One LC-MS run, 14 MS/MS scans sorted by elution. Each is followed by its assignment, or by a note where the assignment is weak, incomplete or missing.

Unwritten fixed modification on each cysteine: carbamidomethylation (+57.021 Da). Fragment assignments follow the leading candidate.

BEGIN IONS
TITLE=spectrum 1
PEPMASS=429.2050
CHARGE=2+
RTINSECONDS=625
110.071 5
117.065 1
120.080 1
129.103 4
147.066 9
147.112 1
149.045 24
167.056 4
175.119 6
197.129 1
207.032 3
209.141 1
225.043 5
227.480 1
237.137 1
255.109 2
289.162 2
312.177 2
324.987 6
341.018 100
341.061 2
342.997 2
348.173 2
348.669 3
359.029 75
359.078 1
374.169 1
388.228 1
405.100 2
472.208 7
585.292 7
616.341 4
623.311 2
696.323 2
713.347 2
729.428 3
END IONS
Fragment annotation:
ion	m/z
Imm-H	110.071
a2	117.065
y1	175.119
b3-H2O	255.109
y2	312.177
y5-NH3 2+	348.669
y3	472.208
y4	585.292
y5-NH3	696.323
y5	713.347
ID: GSQICHR
How sure: good, 90%
Precursor error: -2.2 ppm

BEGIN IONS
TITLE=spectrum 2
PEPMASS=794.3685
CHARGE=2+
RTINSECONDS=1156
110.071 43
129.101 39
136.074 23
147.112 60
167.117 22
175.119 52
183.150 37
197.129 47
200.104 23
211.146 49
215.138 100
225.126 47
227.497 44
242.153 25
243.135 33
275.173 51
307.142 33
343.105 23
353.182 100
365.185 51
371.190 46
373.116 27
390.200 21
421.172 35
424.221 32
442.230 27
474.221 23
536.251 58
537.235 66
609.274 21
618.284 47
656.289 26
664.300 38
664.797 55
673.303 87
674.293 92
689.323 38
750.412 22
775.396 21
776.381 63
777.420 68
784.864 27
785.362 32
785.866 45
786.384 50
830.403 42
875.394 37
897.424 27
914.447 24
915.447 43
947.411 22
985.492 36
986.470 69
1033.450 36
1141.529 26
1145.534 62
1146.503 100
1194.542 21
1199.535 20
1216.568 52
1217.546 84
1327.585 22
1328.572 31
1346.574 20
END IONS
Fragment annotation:
ion	m/z
Imm-H	110.071
y1-H2O	129.101
y1	147.112
internal QA	200.104
a2	215.138
b2-H2O	225.126
internal LQ	242.153
b2	243.135
b3-H2O	353.182
y3	365.185
b3	371.190
b4-H2O	424.221
b4	442.230
y5	537.235
y11 2+	609.274
y6-H2O	656.289
y12-H2O 2+	664.300
y12-NH3 2+	664.797
b6	673.303
y6	674.293
prec-H2O 2+	785.362
prec-NH3 2+	785.866
b8-NH3	897.424
b8	914.447
y8	915.447
y9	986.470
y10	1146.503
y11-H2O	1199.535
y11	1217.546
y12-H2O	1327.585
y12-NH3	1328.572
ID: ELQACAQLHGN(deam)SMK
How sure: fair, 75%
Alternative assignments: ELQACAQ(deam)LHGNSMK - speculative, 25%

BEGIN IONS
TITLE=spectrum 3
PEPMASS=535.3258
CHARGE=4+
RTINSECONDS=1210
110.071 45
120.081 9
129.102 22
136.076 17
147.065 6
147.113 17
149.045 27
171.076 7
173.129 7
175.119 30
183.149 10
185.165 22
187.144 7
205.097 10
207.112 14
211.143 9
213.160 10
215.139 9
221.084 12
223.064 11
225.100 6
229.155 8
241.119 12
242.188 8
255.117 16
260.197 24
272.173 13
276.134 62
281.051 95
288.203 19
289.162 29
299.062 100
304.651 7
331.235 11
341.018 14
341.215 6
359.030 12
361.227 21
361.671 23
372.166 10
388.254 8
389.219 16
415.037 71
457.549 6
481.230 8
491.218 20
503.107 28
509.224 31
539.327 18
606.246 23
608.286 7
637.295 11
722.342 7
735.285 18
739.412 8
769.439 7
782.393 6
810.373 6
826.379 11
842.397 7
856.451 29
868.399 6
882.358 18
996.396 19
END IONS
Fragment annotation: -
ID: unknown

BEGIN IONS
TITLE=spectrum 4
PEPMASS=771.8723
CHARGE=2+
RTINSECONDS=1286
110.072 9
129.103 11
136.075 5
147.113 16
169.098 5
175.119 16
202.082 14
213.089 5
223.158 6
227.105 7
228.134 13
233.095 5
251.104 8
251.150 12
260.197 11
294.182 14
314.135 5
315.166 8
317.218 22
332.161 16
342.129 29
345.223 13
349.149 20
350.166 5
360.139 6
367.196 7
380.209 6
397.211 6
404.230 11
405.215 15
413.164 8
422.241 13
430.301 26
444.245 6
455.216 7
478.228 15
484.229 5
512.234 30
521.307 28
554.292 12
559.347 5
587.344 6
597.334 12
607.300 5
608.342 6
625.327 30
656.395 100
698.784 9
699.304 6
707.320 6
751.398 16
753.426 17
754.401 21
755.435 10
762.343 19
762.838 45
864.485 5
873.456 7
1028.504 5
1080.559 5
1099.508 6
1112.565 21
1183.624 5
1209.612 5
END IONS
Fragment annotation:
ion	m/z
y1-H2O	129.103
Imm-Y	136.075
y1	147.113
b2	202.082
y6-H2O 2+	367.196
y6	751.398
y7	864.485
y9	1080.559
y10	1209.612
ID: NSMESEIPSEYKK selected as M+1
How sure: fair, 80%

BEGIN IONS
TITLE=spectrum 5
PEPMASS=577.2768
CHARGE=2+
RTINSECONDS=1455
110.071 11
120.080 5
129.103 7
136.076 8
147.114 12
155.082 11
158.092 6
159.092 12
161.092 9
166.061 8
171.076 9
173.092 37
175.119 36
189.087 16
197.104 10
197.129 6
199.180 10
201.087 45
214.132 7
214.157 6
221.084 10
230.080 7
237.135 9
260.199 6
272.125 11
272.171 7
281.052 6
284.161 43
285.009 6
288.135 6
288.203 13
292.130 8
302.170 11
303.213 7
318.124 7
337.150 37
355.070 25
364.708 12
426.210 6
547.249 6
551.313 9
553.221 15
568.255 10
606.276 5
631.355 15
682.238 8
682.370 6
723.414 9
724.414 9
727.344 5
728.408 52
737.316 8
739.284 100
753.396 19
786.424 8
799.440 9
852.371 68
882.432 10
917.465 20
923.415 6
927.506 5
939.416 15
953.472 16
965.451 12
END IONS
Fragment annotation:
ion	m/z
y1-H2O	129.103
Imm-Y	136.076
y1	147.114
a2	173.092
b2	201.087
y2	260.199
b3	272.125
y4	551.313
y5	682.370
y6	753.396
y7	882.432
y8	953.472
ID: AEAEAMYQIK
How sure: good, 90%
Precursor error: -8.2 ppm

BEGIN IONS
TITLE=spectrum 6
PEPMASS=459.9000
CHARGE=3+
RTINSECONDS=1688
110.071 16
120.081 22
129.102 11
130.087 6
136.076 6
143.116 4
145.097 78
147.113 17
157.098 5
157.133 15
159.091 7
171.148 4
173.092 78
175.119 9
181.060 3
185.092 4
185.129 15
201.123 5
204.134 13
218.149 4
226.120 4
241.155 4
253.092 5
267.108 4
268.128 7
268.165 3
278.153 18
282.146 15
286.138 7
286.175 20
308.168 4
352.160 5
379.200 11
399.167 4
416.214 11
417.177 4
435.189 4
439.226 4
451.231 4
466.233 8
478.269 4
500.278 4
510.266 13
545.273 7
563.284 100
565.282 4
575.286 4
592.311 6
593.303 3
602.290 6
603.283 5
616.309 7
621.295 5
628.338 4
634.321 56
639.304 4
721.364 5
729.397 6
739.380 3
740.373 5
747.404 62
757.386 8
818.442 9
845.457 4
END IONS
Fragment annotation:
ion	m/z
Imm-F	120.081
y1	175.119
y5 2+	282.146
y3	379.200
y5-H2O	545.273
y5	563.284
y6-H2O	616.309
y6	634.321
ID: DGPVLSSSASPGFR selected as M+1
How sure: tentative, 60%

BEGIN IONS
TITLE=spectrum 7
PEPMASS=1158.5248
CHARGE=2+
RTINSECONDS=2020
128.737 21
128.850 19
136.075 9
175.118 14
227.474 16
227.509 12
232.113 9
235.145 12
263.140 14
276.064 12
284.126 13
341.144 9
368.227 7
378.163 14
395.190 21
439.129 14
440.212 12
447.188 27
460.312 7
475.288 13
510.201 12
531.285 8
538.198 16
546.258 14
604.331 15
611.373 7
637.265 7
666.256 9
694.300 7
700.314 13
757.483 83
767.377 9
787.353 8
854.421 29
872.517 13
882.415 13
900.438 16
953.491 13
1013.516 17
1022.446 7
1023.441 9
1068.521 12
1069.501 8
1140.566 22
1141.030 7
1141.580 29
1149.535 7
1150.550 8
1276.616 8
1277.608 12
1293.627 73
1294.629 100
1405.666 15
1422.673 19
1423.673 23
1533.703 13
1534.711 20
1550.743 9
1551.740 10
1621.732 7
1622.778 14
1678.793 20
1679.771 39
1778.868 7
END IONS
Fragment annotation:
ion	m/z
Imm-Y	136.075
a2	235.145
b2	263.140
internal PQD	341.144
b3	378.163
internal YDC	439.129
internal PQDV	440.212
y4	475.288
a4	510.201
b4	538.198
y5	604.331
b5	637.265
y7	854.421
y8	953.491
y9	1068.521
y11-NH3	1276.616
y11	1293.627
y11 iso1	1294.629
y12-NH3	1405.666
y12	1422.673
y12 iso1	1423.673
y13-NH3	1533.703
y13-NH3 iso1	1534.711
y13	1550.743
y13 iso1	1551.740
y15	1678.793
ID: VYDCVGAQEPQDVSYENTLK selected as M+1
How sure: speculative, 35%
Alternative assignments: VYDCVGAQEPQ(deam)DVSYENTLK - speculative, 30%; VYDCVGAQ(deam)EPQDVSYENTLK - speculative, 15%

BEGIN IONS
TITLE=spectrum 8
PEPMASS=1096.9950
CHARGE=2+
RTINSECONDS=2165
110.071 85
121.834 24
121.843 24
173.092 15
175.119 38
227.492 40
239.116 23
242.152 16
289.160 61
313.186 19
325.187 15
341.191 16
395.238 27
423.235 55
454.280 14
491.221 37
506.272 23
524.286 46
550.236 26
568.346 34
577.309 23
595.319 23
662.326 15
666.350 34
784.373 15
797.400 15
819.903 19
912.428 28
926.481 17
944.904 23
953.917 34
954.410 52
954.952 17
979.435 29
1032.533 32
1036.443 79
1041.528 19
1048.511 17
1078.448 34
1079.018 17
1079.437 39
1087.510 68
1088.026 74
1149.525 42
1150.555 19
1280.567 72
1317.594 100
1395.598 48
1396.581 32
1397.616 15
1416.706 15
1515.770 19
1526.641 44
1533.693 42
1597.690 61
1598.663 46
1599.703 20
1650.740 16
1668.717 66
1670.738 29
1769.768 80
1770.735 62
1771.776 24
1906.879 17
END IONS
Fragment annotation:
ion	m/z
Imm-H	110.071
b2	173.092
y1	175.119
internal HT	239.116
a4	395.238
b4	423.235
b5-H2O	506.272
b5	524.286
y4	550.236
b6-H2O	577.309
b6	595.319
b7	666.350
b8	797.400
b9	912.428
y18-H2O 2+	944.904
y18 2+	953.917
y18 2+ iso1	954.410
y9	979.435
y10	1036.443
prec-H2O 2+	1087.510
y11	1149.525
y12	1280.567
y13	1395.598
y14	1526.641
y15	1597.690
y16	1668.717
y17	1769.768
ID: TAIHTAAMDMLGGSGVESQCR selected as M+1
How sure: firm, 99%

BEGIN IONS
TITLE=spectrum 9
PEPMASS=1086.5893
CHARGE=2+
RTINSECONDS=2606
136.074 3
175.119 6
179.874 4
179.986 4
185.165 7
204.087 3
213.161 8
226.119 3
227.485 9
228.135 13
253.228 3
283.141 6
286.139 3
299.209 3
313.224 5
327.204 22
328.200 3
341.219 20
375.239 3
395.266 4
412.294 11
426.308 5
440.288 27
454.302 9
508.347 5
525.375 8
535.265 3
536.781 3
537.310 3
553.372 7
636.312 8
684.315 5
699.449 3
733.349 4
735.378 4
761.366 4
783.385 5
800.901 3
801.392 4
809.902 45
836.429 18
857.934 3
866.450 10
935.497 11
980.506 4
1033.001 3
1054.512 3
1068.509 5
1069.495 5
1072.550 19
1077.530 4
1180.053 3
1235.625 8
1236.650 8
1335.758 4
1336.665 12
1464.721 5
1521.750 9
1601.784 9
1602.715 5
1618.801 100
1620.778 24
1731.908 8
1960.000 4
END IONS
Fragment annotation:
ion	m/z
Imm-Y	136.074
y1	175.119
a2	185.165
b2	213.161
internal IGG	228.135
internal PGQ	283.141
a4	299.209
b4	327.204
internal IGGL	341.219
y3	375.239
a5	412.294
b5	440.288
a6	525.375
y4	535.265
b6	553.372
y5	636.312
internal PGQTYH	684.315
y6	735.378
y13 2+	761.366
y14-H2O 2+	800.901
y14-NH3 2+	801.392
y14 2+	809.902
y7	836.429
y15-NH3 2+	857.934
y15 2+	866.450
y8	935.497
y9	1072.550
y10	1235.625
b12	1236.650
b13	1335.758
y11	1336.665
y12	1464.721
y13	1521.750
y14-NH3	1601.784
y14	1618.801
y15	1731.908
ID: VIGGLLPGQTYHVTVTCSLR selected as M+1
How sure: firm, 99%

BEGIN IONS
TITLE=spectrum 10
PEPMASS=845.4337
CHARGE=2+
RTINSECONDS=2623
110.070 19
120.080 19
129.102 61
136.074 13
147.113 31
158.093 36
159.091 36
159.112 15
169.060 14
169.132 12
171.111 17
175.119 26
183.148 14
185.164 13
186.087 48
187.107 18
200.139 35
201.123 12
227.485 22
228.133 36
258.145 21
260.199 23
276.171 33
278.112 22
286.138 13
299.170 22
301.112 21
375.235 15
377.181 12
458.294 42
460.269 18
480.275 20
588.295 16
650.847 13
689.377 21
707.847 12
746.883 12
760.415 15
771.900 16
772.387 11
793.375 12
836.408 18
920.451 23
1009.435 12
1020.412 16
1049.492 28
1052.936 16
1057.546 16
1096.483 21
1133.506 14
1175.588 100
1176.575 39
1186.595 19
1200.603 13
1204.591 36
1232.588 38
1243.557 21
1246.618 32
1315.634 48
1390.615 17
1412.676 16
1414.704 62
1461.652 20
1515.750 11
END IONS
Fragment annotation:
ion	m/z
Imm-F	120.080
y1-H2O	129.102
Imm-Y	136.074
y1	147.113
y2	260.199
b2	276.171
b3	375.235
y4	458.294
y12 2+	707.847
y13 2+	771.900
b13 2+	772.387
b8	1020.412
y9	1057.546
b9	1133.506
y10	1186.595
b10	1232.588
y11	1315.634
b12-H2O	1412.676
y12	1414.704
ID: FKVEESYDLVPTLK + a sodium ion in place of a proton (+21.982 Da) (site open)
How sure: good, 90%

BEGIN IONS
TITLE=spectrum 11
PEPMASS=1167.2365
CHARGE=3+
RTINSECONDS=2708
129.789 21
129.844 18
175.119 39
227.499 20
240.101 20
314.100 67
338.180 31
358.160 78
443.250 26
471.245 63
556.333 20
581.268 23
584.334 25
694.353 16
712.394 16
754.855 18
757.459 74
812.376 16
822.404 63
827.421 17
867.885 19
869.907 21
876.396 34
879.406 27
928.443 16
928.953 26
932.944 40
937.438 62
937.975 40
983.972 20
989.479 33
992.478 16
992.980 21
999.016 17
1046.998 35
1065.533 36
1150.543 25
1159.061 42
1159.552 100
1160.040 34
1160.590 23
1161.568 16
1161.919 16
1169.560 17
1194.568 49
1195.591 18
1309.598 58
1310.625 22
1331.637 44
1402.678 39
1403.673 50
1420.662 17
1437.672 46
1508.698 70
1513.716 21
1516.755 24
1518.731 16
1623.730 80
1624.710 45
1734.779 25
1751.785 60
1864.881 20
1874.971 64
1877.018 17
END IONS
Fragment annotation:
ion	m/z
y1	175.119
b2-H2O	240.101
y7	757.459
b15-H2O 2+	812.376
y16 2+	822.404
b16-H2O 2+	869.907
b17 2+	928.443
b18-NH3 2+	983.972
b18 2+	992.478
b18 2+ iso1	992.980
b22-H2O 2+	1161.568
y13	1331.637
y14	1402.678
y14 iso1	1403.673
ID: EQEESLGSPIHHSPLDVQIAGDGTEDPSLTALR selected as M+1
How sure: tentative, 55%

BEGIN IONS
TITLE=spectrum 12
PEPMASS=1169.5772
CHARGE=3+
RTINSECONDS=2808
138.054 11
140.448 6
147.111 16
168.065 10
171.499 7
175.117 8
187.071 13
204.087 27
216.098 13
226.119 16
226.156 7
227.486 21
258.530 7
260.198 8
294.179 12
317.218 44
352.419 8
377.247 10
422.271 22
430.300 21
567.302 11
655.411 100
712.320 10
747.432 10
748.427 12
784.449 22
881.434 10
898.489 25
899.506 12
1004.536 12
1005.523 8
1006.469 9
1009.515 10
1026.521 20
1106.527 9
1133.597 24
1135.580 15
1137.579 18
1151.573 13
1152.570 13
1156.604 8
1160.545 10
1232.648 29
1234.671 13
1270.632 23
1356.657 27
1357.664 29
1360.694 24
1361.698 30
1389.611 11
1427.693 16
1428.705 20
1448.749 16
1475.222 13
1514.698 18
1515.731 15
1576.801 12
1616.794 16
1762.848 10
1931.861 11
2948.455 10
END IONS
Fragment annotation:
ion	m/z
y1	147.111
internal GE	187.071
internal QS	216.098
internal PQ	226.119
b2	226.156
y2	260.198
internal PPV	294.179
y3	317.218
b4	422.271
y4	430.300
b10 2+	567.302
y6	655.411
b7	747.432
y7	784.449
b16 2+	881.434
y8	898.489
y9-NH3	1009.515
b10	1133.597
y10-H2O	1137.579
b11	1232.648
y11	1270.632
y12	1357.664
y13	1428.705
y14	1515.731
y15	1616.794
y18	1931.861
ID: KPPVPLDWAEVQSQGEETSASDQ(deam)QNEPQLGLK
How sure: speculative, 35%
Alternative assignments: KPPVPLDWAEVQ(deam)SQGEETSASDQQNEPQLGLK - speculative, 30%; KPPVPLDWAEVQSQGEETSASDQQ(deam)NEPQLGLK - speculative, 15%; KPPVPLDWAEVQSQGEETSASDQQNEPQLGLK selected as M+1 - speculative, 10%

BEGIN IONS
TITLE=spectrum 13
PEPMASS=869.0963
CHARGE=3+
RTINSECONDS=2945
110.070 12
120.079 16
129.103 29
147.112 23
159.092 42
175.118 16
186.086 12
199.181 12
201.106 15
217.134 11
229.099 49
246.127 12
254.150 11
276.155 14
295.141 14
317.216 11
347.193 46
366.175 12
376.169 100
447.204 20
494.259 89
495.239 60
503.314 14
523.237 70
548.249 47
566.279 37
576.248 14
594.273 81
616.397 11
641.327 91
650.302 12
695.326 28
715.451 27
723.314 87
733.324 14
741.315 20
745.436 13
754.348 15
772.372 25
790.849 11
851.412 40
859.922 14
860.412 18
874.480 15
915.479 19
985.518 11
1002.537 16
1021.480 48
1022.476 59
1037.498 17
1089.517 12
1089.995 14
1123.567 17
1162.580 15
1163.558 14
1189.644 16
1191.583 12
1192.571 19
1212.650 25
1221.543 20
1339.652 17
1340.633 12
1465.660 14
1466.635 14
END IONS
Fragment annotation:
ion	m/z
y1-H2O	129.103
y1	147.112
Imm-W	159.092
a2	199.181
y3	317.216
y5	503.314
y6	616.397
y7	745.436
y8	874.480
y9-NH3	985.518
y9	1002.537
ID: LLKPECALDESWCQEELSVAVK selected as M+1
How sure: good, 90%

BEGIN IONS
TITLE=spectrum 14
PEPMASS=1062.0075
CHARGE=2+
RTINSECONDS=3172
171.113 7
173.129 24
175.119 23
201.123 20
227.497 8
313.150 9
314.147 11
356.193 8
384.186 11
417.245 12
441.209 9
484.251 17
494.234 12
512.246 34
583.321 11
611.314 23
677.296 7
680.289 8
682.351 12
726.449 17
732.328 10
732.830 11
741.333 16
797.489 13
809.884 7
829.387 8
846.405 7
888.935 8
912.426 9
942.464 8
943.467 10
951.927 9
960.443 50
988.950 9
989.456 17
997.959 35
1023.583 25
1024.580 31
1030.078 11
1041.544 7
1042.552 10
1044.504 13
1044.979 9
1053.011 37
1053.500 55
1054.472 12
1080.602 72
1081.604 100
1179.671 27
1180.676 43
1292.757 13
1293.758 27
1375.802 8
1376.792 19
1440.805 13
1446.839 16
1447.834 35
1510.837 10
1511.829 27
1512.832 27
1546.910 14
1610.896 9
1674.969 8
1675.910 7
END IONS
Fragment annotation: -
ID: unidentified

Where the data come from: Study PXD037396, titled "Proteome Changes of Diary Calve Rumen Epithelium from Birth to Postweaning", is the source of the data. The analysed material came from Bos taurus. The study follows how the rumen epithelium of dairy calves changes in protein make-up from birth to after weaning. Male Holstein calves were sampled at day 0, 30, 60 and 90 of age, five per age. Their rumen epithelium was profiled by label-free shotgun proteomics. The sample: strain: Holstein; material: rumen epithelium. Proteins were cut into peptides with trypsin. Instrument: Q Exactive HF; fragmentation: HCD.